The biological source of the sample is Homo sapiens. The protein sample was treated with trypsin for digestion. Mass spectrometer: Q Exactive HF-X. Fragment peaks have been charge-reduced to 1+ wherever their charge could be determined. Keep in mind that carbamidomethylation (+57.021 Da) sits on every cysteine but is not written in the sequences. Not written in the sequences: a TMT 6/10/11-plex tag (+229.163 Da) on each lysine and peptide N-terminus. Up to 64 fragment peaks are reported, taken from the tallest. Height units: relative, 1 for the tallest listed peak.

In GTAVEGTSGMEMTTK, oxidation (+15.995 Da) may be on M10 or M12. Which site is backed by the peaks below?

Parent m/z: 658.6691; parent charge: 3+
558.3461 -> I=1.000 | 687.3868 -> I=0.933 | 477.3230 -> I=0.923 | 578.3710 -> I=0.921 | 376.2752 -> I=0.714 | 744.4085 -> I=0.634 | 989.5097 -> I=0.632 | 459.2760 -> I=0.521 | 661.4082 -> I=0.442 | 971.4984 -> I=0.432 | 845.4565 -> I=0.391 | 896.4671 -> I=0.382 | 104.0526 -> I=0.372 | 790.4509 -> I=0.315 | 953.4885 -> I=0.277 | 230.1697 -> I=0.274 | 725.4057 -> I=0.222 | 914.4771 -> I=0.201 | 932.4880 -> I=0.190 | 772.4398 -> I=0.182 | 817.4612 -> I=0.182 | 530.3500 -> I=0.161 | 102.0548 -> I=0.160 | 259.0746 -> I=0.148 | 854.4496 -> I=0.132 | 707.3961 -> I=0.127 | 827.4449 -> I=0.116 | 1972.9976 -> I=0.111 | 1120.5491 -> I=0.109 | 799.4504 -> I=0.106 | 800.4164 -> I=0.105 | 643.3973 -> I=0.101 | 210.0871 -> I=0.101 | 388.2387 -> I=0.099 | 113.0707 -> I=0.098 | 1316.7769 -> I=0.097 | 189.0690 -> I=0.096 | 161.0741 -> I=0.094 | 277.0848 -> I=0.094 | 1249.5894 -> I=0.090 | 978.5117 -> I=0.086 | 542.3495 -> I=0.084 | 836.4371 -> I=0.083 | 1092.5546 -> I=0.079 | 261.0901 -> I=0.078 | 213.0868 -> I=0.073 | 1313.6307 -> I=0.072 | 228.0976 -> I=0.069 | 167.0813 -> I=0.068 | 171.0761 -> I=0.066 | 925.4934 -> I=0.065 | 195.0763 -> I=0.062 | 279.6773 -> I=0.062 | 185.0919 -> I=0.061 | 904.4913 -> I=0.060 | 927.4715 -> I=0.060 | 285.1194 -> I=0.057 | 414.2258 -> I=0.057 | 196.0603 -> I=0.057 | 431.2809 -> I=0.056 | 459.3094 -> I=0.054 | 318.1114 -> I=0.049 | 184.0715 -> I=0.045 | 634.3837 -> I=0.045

The site is M12: GTAVEGTSGMEM(ox)TTK. y4 at 725.4057, y5 at 854.4496 and b10 at 1120.5491 can be explained by M12 but not by M10.

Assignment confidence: 99%
Marked peaks: imm(E) = 102.0548, imm(M) = 104.0526, int. GM-CO = 161.0741, int. GM = 189.0690, cleaved tag = 230.1697, int. EM(ox)-H2O = 259.0746, int. ME = 261.0901, int. EM(ox) = 277.0848, int. GME = 318.1114, y1 = 376.2752, b2 = 388.2387, a3 = 431.2809, b3 = 459.2760, y2-H2O = 459.3094, y2 = 477.3230, a4 = 530.3500, b4 = 558.3461, y3 = 578.3710, y4-CH4SO = 661.4082, b5 = 687.3868, y4-H2O = 707.3961, y4 = 725.4057, b6 = 744.4085, y5-CH4SO = 790.4509, a7 = 817.4612, b7-H2O = 827.4449, y5-H2O = 836.4371, b7 = 845.4565, y5 = 854.4496, a8 = 904.4913, b8-H2O = 914.4771, b8 = 932.4880, b9-H2O = 971.4984, y7-CH4SO = 978.5117, b9 = 989.5097, a10 = 1092.5546, b10 = 1120.5491, b11 = 1249.5894